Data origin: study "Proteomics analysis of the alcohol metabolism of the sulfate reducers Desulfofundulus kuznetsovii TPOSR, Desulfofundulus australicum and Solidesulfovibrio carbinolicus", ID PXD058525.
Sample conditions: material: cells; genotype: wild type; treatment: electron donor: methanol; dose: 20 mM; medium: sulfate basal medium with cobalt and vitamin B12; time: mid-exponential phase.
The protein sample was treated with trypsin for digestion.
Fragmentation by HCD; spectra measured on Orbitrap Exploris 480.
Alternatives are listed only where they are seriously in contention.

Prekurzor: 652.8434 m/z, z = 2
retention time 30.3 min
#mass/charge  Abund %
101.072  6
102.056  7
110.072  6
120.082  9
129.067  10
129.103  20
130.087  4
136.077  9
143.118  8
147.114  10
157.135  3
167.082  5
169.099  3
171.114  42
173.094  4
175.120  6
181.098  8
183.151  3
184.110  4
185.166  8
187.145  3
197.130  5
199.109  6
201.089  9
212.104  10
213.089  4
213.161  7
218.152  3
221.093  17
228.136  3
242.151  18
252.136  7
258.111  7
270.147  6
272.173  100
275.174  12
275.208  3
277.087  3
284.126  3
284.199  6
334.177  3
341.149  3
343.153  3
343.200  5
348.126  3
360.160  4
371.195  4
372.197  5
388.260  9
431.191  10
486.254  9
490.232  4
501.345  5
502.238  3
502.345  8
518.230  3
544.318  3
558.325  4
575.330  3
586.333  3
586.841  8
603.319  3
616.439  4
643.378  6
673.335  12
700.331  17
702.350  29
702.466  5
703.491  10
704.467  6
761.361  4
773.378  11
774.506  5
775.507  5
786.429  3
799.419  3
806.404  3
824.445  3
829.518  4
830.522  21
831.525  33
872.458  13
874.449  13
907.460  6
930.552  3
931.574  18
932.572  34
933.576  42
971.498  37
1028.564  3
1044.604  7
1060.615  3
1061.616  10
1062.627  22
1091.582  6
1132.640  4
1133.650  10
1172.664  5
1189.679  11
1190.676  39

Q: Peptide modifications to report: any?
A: Negative.

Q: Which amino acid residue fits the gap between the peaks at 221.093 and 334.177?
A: The spacing of 113.084 matches leucine or isoleucine (L/I), whose residue mass is 113.084.

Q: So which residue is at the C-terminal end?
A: R, that is, arginine.

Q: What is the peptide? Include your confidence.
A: YGLPTAPAFDPR [high, 98%]

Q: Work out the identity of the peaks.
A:
- 175.120: y1 +R
- 272.173: y2 +P
- 702.350: y6
- 874.449: y8 +TA
- 971.498: y9 +P
- 486.254: y9++
- 221.093: b2 +YG
- 334.177: b3 +L
- 603.319: b6 +PTA
- 252.136: int(PTA-H2O)
- 270.147: int(PTA)
- 360.160: int(FDP)
- 120.082: F immonium
- 136.077: Y immonium

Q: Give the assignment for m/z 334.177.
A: Ion b3 is the peak at m/z 334.177: the first 3 residues (YGL), charge 1+.

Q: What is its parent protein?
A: Aldehyde ferredoxin oxidoreductase (C3Y92_10990, A0A4P6I1Q1, Solidesulfovibrio carbinolicus), residues 46 to 57.

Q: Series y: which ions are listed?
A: y1, y2, y6, y8 and y9.